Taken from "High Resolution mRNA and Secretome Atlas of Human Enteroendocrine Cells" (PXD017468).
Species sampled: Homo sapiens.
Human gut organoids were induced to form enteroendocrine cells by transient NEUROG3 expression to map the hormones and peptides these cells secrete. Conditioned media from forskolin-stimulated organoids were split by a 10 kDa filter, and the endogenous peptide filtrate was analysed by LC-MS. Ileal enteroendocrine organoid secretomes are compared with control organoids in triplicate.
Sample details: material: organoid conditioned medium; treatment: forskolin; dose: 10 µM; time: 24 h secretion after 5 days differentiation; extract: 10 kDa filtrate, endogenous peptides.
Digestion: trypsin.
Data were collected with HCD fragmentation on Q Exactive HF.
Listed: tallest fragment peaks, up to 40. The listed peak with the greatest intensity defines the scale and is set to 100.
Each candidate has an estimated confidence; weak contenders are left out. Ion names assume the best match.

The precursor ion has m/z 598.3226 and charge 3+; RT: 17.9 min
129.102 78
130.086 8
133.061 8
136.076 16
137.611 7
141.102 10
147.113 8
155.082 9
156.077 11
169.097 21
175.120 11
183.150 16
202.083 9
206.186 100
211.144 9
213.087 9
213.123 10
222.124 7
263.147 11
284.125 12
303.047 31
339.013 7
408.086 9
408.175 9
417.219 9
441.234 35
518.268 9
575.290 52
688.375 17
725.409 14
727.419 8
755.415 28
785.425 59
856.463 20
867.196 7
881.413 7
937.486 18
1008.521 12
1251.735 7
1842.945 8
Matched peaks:
* 175.120 = y1 +R
* 417.219 = y4 +GAN
* 518.268 = y5 +T
* 575.290 = y6 +G
* 688.375 = y7 +L
* 785.425 = y8 +P
* 856.463 = y9 +A
* 725.409 = b6
* 937.486 = b8 +PD
* 1008.521 = b9 +A
* 284.125 = internal PDA
Top hit: KPRSQQPDAPLGTGANR
Confidence: near certain, 99%
Explained intensity: 32%
From protein: Gastrin (GAST, P01350)
Position in protein: 24-40
Measured neutral mass: 1791.946 Da
Termini: one end was not made by the enzyme